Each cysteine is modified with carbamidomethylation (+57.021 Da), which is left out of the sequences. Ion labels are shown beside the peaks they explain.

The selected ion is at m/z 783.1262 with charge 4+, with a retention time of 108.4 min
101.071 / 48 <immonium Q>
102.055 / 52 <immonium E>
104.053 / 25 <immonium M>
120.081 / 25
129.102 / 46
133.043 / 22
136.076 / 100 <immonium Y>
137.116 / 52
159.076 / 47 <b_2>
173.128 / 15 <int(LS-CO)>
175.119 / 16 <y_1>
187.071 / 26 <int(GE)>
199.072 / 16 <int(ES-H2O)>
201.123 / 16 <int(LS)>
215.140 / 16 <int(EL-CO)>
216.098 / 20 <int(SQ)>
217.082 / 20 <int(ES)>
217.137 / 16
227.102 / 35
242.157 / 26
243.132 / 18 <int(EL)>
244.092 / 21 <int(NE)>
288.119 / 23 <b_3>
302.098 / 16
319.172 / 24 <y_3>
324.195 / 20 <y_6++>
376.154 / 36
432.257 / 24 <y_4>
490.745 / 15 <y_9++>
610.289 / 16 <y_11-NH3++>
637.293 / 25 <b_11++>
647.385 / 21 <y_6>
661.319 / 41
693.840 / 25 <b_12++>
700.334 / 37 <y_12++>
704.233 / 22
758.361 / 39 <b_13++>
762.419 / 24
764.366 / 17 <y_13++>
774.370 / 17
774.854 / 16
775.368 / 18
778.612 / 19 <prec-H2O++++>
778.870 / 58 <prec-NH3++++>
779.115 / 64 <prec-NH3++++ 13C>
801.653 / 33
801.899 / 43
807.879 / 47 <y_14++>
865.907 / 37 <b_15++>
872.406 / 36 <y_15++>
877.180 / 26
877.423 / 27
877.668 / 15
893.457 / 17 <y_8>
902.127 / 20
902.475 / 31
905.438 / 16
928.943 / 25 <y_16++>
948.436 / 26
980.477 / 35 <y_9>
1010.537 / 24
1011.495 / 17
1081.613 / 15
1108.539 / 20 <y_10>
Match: TGEEDKKINEELESQYQQSMDSKLSGR (confident, 99%)
Modified residues: none
Formula: C128H209N37O52S
Precursor mass error: +6.0 ppm
Intensity explained: 61%
Bonds covered: 14 of 26
Measured neutral mass: 3128.476 Da
Stretches of unproven order: T1-G2, E4-E11, Y16-Q17, M20-D21, S22-K23, S25-G26

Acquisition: The sample originates from Homo sapiens. Experimental condition: material: prostate tissue (FFPE radical prostatectomy); extract: whole cell protein extract, SAX fractionated; method: Super-SILAC spike-in reference, Q Exactive. enzyme=trypsin. Fragmentation used: HCD.